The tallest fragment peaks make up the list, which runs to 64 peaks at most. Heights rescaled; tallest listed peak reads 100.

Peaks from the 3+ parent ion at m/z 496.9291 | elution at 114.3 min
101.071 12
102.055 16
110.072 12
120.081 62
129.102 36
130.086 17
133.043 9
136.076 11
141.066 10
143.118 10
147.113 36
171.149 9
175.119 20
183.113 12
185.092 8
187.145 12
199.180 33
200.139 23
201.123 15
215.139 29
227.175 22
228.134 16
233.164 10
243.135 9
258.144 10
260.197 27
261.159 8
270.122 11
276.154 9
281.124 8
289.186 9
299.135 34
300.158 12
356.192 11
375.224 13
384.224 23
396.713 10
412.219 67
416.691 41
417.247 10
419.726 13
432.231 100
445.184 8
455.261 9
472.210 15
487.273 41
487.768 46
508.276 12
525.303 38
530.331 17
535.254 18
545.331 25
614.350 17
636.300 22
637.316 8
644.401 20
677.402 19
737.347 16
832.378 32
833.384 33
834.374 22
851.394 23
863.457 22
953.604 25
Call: PSNLLLNTTC[Carbamidomethyl]DLK
Reliability: low, 50%
Could also be: PSNLLINTTC[Carbamidomethyl]DLK, low, 50%
Leucine and isoleucine cannot be told apart here.
Peak assignments for the first candidate: b4 412.219; b5 525.303; y1 147.113; y1-H2O 129.102; b3 299.135; y7-H2O 833.384; y2 260.197; y7 851.394; a4 384.224; y5 636.300; y4 535.254; y1-NH3 130.086; y6 737.347; y3 375.224; b5-NH3 508.276; immonium C(cam) 133.043; b2 185.092; b3-H2O 281.124

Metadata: Derived from Homo sapiens. Sample details: material: colorectal tissue, microdissected cells (FFPE); clinical group: adenoma. Digestion: trypsin. Peptide fragmentation: HCD.